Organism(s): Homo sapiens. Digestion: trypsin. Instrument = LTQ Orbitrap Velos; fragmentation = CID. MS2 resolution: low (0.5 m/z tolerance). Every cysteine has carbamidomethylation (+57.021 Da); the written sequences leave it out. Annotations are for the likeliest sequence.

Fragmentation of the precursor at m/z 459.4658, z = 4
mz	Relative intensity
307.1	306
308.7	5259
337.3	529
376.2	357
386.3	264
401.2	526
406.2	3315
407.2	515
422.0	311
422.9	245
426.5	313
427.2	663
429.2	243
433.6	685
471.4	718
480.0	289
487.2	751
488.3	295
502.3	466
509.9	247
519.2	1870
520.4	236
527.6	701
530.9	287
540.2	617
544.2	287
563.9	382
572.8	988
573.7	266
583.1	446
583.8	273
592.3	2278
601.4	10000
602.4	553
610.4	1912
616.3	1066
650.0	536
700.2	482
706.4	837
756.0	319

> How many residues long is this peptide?
18 residues long.

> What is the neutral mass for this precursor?
Taking the proton mass 1.00728 off the m/z and then multiplying by 4 gives 1833.834 Da.

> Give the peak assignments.
* 307.1 = y2
* 406.2 = y3
* 519.2 = y4
* 616.3 = y5
* 308.7 = y5++
* 487.2 = b5
* 610.4 = b13++
* 540.2 = b6-H2O
* 572.8 = b12-H2O++
* 601.4 = b13-H2O++
* 706.4 = b15-H2O++
* 407.2 = y3 13C
* 488.3 = b5 13C
* 520.4 = y4 13C

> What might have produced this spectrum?
EGGKDACKGDSGGPLVCK
Estimated probability: 99%

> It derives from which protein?
Plasma kallikrein (KLKB1, P03952), residues 568 to 585.

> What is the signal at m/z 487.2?
The peak at m/z 487.2 is the ion b5, which here means the first 5 residues (EGGKD), charge 1+.

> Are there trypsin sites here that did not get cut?
Yes: after K4 and K8 (2 in all).

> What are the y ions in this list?
y2, y3, y4 and y5.